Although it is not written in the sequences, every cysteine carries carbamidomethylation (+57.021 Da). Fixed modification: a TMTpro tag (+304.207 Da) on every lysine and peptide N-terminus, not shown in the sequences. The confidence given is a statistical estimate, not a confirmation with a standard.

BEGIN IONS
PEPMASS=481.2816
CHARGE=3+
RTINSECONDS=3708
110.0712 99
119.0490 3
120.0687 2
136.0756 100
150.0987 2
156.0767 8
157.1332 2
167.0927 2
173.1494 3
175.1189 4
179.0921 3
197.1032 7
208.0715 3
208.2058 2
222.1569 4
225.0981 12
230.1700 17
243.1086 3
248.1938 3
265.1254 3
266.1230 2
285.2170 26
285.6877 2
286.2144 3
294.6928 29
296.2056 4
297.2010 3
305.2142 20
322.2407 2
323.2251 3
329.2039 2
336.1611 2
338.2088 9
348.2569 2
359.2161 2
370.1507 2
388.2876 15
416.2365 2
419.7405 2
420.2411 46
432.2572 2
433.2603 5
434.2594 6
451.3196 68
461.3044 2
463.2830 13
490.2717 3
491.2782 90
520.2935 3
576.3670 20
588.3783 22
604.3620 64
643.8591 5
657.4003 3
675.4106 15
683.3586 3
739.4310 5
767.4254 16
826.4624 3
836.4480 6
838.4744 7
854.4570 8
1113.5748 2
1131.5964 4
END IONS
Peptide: DAIYSHK
Match confidence: almost certain
Chemical formula: C53[13C]14H106N12[15N]4O18; Calculated mass: 1440.8222 Da; Intensity explained: 80%; Bond coverage: 6 of 6; Protein's organism: Homo sapiens
Fragment matches: 110.0712 -> imm. H; 136.0756 -> imm. Y; 197.1032 -> int. SH-CO; 225.0981 -> int. SH; 294.6928 -> y(2)++; 305.2142 -> cleaved tag; 329.2039 -> y(3)-H2O++; 338.2088 -> y(3)++; 419.7405 -> y(4)++; 420.2411 -> b(1); 451.3196 -> y(1); 463.2830 -> a(2); 491.2782 -> b(2); 576.3670 -> a(3); 588.3783 -> y(2); 604.3620 -> b(3); 657.4003 -> y(3)-H2O; 675.4106 -> y(3); 739.4310 -> a(4); 767.4254 -> b(4); 826.4624 -> a(5); 836.4480 -> b(5)-H2O; 838.4744 -> y(4); 854.4570 -> b(5)

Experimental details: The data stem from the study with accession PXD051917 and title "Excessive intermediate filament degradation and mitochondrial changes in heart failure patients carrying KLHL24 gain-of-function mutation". Species of origin: Homo sapiens. Digestion was done with trypsin. MS/MS on Orbitrap Exploris 480, fragmentation by HCD.